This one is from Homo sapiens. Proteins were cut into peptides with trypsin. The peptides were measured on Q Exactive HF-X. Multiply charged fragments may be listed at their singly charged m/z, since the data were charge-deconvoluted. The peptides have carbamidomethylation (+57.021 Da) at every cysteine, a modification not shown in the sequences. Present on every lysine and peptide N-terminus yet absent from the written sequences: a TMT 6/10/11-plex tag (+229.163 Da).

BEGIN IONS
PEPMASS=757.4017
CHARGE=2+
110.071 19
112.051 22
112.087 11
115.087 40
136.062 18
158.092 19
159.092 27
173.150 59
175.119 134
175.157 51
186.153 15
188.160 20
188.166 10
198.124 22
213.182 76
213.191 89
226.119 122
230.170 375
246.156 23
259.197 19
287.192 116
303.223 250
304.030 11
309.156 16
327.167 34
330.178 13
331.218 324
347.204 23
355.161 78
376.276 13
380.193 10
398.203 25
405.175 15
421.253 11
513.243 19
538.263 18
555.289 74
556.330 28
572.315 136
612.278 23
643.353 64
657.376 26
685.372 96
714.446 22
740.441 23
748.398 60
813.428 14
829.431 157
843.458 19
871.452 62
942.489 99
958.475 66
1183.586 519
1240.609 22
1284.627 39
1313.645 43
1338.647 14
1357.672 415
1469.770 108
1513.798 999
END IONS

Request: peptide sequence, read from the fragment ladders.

The neutral mass calculated from the precursor m/z 757.4017 and charge 2+ is 1512.789 Da.

y series (read from the C-terminus; start 19.018, water plus a proton):
y1 175.119: +156.101 = R
y2 246.156: +71.037 = A
y3 347.204: +101.048 = T
y5 572.315: +225.111 = possibly P + Q (order not shown)
y6 643.353: +71.038 = A
y7 829.431: +186.078 = W
y8 958.475: +129.044 = E
y10 1183.586: +225.111 = possibly P + Q (order not shown)
Gap from the last y ion to MH+: 330.21 = T with the terminal +229.16

The b ladder begins at 1.007 (a proton) and is read from the N-terminus:
b1 331.218: +330.211 = T with the terminal +229.16
b3 556.330: +225.112 = possibly P + Q (order not shown)
b4 685.372: +129.042 = E
b5 871.452: +186.080 = W
b6 942.489: +71.037 = A

That gives T<gap 225.112>EWA<gap 225.111>TAR; these steps do not settle the rest.

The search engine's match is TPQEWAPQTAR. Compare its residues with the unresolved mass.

The gap of 225.112 is PQ, calculated 225.111.
The gap of 225.111 is PQ, calculated 225.111.
The peptide's calculated mass is 1512.789 Da.

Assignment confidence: 99%
Fragment ions: R-NH3 immonium at 112.087 | y1-NH3 at 158.092 | W immonium at 159.092 | y1 at 175.119 | int. PQ-CO at 198.124 | int. PQ at 226.119 | cleaved tag at 230.170 | y2 at 246.156 | a1 at 303.223 | int. PQT-H2O at 309.156 | int. PQT at 327.167 | y3-NH3 at 330.178 | b1 at 331.218 | y3 at 347.204 | int. PQE at 355.161 | int. APQT at 398.203 | y5-NH3 at 555.289 | b3 at 556.330 | y5 at 572.315 | int. PQEWA at 612.278 | y6 at 643.353 | a4 at 657.376 | b4 at 685.372 | p-H2O 2+ at 748.398 | y7 at 829.431 | a5 at 843.458 | b5 at 871.452 | b6 at 942.489 | y8 at 958.475 | y10 at 1183.586 | p at 1513.798